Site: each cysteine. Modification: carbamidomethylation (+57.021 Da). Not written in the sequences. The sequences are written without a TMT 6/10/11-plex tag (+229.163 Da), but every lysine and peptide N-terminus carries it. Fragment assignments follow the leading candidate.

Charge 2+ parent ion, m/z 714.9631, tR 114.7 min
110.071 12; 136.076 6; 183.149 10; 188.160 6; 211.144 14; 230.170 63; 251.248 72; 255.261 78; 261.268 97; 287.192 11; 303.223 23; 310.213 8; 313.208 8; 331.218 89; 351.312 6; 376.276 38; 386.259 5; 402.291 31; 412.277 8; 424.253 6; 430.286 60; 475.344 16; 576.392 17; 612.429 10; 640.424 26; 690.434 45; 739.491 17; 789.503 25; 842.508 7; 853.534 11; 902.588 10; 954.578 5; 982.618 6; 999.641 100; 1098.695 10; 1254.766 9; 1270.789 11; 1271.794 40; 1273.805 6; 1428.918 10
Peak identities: 999.641: y7+, 331.218: b1+, 230.170: tag ion, 430.286: b2+, 690.434: y4+, 376.276: y1+, 402.291: a2+, 640.424: b4+, 789.503: y5+, 303.223: a1+, 576.392: y3+, 739.491: b5+, 475.344: y2+, 211.144: int. PL, 853.534: b6+, 183.149: int. PL-CO, 1428.918: parent+, 902.588: y6+, 612.429: a4+, 310.213: int. VPL, 412.277: b2-H2O+, 424.253: int. PLVN, 982.618: y7-NH3+, 954.578: b7+
Suggested sequence: TVPLVNTVK
Probability: 99%
Formula: C60[13C]8H119N13[15N]2O17 | Calculated mass: 1427.9117 Da | Backbone bonds with an ion: 8 of 8 | Source protein: Reverse transcriptase domain-containing protein (MGAL_10B089913, A0A8B6BZ12)

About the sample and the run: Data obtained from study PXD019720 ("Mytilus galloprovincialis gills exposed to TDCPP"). The specimen is from Mytilus galloprovincialis. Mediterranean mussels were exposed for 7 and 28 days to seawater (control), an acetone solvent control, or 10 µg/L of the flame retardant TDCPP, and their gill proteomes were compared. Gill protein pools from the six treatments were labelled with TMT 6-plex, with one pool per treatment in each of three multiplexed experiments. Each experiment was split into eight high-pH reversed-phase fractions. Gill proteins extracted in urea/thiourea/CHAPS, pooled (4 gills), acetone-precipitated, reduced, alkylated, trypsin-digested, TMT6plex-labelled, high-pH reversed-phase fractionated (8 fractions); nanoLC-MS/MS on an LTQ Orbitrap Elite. The proteins had been digested by trypsin. MS/MS acquired on LTQ Orbitrap Elite.